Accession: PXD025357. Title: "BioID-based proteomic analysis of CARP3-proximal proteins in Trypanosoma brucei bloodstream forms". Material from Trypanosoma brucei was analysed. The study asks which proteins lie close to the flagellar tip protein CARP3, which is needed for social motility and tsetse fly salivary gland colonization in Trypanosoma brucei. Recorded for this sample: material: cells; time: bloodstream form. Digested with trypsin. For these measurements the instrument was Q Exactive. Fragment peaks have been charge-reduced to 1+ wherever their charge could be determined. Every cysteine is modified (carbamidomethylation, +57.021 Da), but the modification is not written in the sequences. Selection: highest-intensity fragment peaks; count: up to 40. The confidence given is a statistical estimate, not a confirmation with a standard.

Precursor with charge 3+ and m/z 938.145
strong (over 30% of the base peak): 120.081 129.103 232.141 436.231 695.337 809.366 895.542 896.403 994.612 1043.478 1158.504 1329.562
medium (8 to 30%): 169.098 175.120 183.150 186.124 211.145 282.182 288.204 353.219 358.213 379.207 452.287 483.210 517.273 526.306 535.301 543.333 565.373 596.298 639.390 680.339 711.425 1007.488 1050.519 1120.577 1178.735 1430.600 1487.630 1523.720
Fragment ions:
ion	m/z
imm F	120.081
b2-NH3	169.098
y1	175.120
internal PI-CO	183.150
b2	186.124
internal PI	211.145
y2	232.141
internal PAL	282.182
internal PALA	353.219
internal PIF	358.213
y3	379.207
y4	436.231
internal PALAV	452.287
b5-NH3	526.306
y5	535.301
b5	543.333
internal PALAVL	565.373
internal PIFPAL	639.390
y6	695.337
b7	711.425
y7	809.366
b9	895.542
y8	896.403
b10	994.612
y9	1043.478
y10	1158.504
b12	1178.735
y12	1329.562
y13	1430.600
y14	1487.630
Sequences that fit:
#1 GKPIFPALAVLAFGTGNDFSNCVGFGR	secure
Backbone bonds with an ion: 19 of 26
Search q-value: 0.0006
Source protein: Diacylglycerol kinase (Tb08.5H5.570, Q57UI6)
Protein positions: 181-207
Precursor neutral mass: 2811.413 Da
Order not fixed by the main ion series: G1-K2, P3-F5, P6-A7, L8-A9, L11-A12, G16-N17